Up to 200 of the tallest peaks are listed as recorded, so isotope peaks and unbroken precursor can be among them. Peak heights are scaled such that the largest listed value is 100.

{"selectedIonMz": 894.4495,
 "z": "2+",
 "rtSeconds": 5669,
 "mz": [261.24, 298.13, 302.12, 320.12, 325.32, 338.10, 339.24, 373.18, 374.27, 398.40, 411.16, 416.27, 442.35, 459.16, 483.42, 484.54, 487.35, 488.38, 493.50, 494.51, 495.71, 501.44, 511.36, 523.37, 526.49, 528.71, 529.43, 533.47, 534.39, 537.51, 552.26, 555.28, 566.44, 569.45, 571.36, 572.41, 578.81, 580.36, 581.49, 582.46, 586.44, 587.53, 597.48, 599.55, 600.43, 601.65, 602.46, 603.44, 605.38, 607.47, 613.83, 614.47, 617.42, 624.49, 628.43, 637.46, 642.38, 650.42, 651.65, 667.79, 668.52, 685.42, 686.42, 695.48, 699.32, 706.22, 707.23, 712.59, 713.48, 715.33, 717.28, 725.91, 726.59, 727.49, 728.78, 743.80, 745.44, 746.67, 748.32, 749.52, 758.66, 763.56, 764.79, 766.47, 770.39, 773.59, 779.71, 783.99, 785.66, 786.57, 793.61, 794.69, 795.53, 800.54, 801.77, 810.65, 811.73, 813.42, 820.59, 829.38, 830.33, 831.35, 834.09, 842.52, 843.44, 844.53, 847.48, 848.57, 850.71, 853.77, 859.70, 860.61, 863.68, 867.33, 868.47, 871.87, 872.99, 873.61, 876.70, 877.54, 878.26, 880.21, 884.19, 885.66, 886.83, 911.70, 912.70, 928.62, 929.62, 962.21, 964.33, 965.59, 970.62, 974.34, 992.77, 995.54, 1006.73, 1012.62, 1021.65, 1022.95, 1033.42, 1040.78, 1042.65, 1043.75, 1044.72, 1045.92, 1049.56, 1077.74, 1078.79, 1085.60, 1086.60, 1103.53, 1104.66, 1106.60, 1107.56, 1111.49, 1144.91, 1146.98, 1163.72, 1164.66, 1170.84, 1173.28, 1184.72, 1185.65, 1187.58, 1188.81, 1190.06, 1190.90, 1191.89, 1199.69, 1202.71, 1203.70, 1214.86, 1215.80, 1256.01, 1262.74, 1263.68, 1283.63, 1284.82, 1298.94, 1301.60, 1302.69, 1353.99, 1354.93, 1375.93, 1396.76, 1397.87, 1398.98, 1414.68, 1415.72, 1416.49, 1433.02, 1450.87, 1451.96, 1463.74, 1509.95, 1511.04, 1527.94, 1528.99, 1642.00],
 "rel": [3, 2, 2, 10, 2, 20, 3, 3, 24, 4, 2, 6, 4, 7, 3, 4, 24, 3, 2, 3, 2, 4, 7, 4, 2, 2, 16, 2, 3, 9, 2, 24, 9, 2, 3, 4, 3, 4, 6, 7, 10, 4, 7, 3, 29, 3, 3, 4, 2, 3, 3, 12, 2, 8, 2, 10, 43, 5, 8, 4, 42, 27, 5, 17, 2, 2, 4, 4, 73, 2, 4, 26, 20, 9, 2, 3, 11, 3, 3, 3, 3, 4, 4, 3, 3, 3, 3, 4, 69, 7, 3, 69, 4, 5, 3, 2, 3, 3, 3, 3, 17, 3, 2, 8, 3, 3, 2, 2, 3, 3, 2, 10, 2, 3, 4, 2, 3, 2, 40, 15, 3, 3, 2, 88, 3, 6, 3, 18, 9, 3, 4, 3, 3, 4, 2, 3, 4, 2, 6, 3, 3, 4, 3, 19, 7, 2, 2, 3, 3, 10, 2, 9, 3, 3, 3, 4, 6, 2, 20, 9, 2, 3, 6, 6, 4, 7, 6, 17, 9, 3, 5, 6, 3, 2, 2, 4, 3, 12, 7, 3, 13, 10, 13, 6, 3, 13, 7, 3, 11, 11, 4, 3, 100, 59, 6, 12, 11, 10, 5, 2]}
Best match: EAHPYFDQDVVIIGGK, very strong, 99%
Modified residues: none
Formula: C82H122N20O25
Error: -2.5 ppm
Share of listed intensity explained: 50%
Bonds covered: 13 of 15
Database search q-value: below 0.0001
Source protein: Pyridine nucleotide-disulphide oxidoreductase (NWMN_1388, A0A0H3K8L5)
Position in protein: 150-165
Taxon: Staphylococcus aureus
Measured neutral mass: 1786.884 Da
Fragment assignments:
261.24: y3
320.12: b3-H2O
338.10: b3
374.27: y4
487.35: y5
488.38: y5 isotope
580.36: b5-H2O
586.44: y6
587.53: y6 isotope
668.52: y7-NH3 or y12-H2O 2+
685.42: y7
686.42: y7 isotope
725.91: y13 2+
745.44: b6
785.66: y14-H2O 2+
794.69: y14 2+
800.54: y8
830.33: y15 2+
842.52: b7-H2O
843.44: b7-H2O isotope
860.61: b7
885.66: parent-H2O 2+
928.62: y9
929.62: y9 isotope
1043.75: y10
1044.72: y10 isotope
1085.60: b9-H2O
1103.53: b9
1104.66: b9 isotope
1190.90: y11
1191.89: y11 isotope
1283.63: b11-H2O
1284.82: b11-H2O isotope
1301.60: b11
1302.69: b11 isotope
1353.99: y12
1354.93: y12 isotope
1396.76: b12-H2O
1397.87: b12-H2O isotope
1414.68: b12
1415.72: b12 isotope
1450.87: y13
1451.96: y13 isotope
1527.94: b13
1528.99: b13 isotope

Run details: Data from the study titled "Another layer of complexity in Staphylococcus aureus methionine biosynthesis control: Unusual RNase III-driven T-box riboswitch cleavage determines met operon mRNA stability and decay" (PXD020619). The sample was sourced from Staphylococcus aureus subsp. aureus str. Newman. Digestion: trypsin. Fragmentation technique: CID. Fragment masses are of low resolution, good to about 0.5 m/z.